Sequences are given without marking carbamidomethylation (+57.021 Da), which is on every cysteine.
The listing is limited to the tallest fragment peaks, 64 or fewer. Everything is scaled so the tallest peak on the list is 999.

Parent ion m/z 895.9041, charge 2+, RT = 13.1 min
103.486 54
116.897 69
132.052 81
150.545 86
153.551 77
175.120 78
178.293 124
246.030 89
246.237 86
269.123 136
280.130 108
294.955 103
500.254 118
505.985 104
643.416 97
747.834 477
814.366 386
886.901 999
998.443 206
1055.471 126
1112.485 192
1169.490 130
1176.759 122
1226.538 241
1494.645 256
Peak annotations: 175.12 [y1 +R]; 500.25 [y6]; 814.37 [y9 +PCG]; 998.44 [y11 +PS]; 1055.47 [y12 +G]; 1112.49 [y13 +G]; 1169.49 [y14 +G]; 1226.54 [y15 +G]; 1494.65 [y19]; 747.83 [y19++]; 280.13 [b3-NH3]; 886.90 [parent-H2O++]; 269.12 [int(PGGG)]
Top hit: QPAPGGGGGGGPSPCGPGGGGR
Conf.: 0.90
Modified residues: only the fixed ones
Molecular formula: C71H111N27O26S
Mass error: +1.2 ppm
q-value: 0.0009
Protein match: 3'-5' RNA helicase YTHDC2 (YTHDC2, Q9H6S0)
Residues: 11-32
Precursor neutral mass: 1789.794 Da

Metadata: Taxon: Homo sapiens. The peptides result from digestion with trypsin. The peptides were measured on Orbitrap Fusion Lumos.